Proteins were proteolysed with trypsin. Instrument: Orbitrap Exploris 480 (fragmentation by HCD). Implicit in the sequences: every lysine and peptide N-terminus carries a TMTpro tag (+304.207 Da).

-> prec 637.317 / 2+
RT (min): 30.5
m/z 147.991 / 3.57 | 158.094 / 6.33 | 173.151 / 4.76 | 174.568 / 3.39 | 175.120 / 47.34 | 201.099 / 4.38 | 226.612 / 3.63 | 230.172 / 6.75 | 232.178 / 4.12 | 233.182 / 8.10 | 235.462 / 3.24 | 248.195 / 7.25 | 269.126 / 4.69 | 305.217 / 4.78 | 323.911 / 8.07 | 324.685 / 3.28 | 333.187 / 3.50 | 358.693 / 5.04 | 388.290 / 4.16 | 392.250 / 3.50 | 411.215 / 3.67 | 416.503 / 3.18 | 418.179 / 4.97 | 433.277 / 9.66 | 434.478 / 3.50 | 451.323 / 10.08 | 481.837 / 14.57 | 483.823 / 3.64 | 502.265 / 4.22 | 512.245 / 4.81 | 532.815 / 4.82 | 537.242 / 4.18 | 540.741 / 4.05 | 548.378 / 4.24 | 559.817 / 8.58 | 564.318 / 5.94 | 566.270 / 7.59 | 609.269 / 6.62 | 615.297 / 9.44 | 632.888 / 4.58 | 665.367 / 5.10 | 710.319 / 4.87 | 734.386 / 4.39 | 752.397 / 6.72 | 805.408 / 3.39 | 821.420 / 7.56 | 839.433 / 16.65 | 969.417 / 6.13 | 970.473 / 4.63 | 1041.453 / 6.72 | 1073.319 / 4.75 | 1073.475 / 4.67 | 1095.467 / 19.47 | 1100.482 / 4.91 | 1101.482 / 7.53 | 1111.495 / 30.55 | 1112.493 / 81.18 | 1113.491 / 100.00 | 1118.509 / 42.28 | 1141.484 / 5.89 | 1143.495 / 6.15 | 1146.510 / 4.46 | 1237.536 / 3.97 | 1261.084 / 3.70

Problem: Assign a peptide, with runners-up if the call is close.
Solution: GAMTSSMER
Match probability: 99%

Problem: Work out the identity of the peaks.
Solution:
175.120,y1
609.269,y5
710.319,y6
433.277,b2
564.318,b3
665.367,b4
752.397,b5
839.433,b6
970.473,b7
158.094,y1-NH3
418.179,y3-NH3
734.386,b5-H2O
821.420,b6-H2O
305.217,intact tag

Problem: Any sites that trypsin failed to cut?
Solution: Zero.

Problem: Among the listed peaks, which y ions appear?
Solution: y1, y5 and y6.

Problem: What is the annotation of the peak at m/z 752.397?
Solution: The ion observed at m/z 752.397 is b5. It represents the first 5 residues (GAMTS), charge 1+.

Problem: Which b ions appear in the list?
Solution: b2, b3, b4, b5, b6 and b7.